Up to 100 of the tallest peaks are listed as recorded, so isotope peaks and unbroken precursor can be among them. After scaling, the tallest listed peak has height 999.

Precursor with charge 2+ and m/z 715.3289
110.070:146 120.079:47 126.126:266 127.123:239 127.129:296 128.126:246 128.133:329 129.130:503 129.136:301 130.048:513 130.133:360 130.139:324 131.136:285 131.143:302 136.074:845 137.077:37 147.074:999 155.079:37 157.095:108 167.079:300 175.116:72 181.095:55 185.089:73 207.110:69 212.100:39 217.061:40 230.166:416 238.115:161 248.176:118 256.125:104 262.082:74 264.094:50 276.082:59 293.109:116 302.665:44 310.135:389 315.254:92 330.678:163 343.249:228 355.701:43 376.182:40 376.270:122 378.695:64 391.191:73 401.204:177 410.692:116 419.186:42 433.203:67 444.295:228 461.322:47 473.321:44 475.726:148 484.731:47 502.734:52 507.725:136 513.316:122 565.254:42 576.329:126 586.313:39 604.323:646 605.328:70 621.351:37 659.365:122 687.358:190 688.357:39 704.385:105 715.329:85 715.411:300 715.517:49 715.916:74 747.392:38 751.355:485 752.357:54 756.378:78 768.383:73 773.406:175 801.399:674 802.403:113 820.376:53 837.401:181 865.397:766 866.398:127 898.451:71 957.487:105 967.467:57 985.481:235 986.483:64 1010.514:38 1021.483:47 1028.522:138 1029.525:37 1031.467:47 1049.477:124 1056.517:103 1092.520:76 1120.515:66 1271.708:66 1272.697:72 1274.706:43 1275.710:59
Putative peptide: (+229.16)-ITC(+57.02)M(+15.99)NPSAYQ
Match probability: 99%
Chemical formula: C57[13C]4H97N14[15N]O20S2; Precursor mass error: -10.3 ppm; Bond coverage: 8 of 9; Source protein: Versican core protein (Vcan, Q62059); Residues: 3312-3321; Species: Mus musculus; Precursor neutral mass: 1428.643 Da
Assignments:
* 126.126 = reporter
* 127.123 = reporter
* 127.129 = reporter
* 128.126 = reporter
* 128.133 = reporter
* 129.130 = reporter
* 129.136 = reporter
* 130.133 = reporter
* 130.139 = reporter
* 131.136 = reporter
* 131.143 = reporter
* 136.074 = imm(Y)
* 137.077 = imm(Y) iso1
* 147.074 = y1
* 157.095 = internal PS-CO
* 167.079 = internal PS-H2O
* 185.089 = internal PS
* 212.100 = internal NP
* 230.166 = whole tag
* 238.115 = internal PSA-H2O
* 256.125 = internal PSA
* 262.082 = internal TC(+57.02)
* 293.109 = y2-NH3
* 310.135 = y2
* 315.254 = a1
* 343.249 = b1
* 419.186 = internal PSAY
* 444.295 = b2
* 565.254 = y5
* 576.329 = a3
* 586.313 = b3-H2O
* 604.323 = b3
* 605.328 = b3 iso1
* 687.358 = b4-CH4SO
* 688.357 = b4-CH4SO iso1
* 715.329 = parent^2
* 751.355 = b4
* 752.357 = b4 iso1
* 801.399 = b5-CH4SO
* 802.403 = b5-CH4SO iso1
* 837.401 = a5
* 865.397 = b5
* 866.398 = b5 iso1
* 898.451 = b6-CH4SO
* 985.481 = b7-CH4SO
* 986.483 = b7-CH4SO iso1
* 1021.483 = a7
* 1031.467 = b7-H2O
* 1049.477 = b7
* 1056.517 = b8-CH4SO
* 1092.520 = a8
* 1120.515 = b8

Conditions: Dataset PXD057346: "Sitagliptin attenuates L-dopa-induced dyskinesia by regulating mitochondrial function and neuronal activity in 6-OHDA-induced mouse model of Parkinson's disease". The sample originates from Mus musculus. Sample conditions: run type: fraction series; material: striatum; mixed conditions: vehicle + L-dopa and sitagliptin + L-dopa; fraction: fraction 01. The proteins were cleaved with trypsin. The peptide ions were fragmented by HCD; the mass spectrometer was Orbitrap Exploris 240.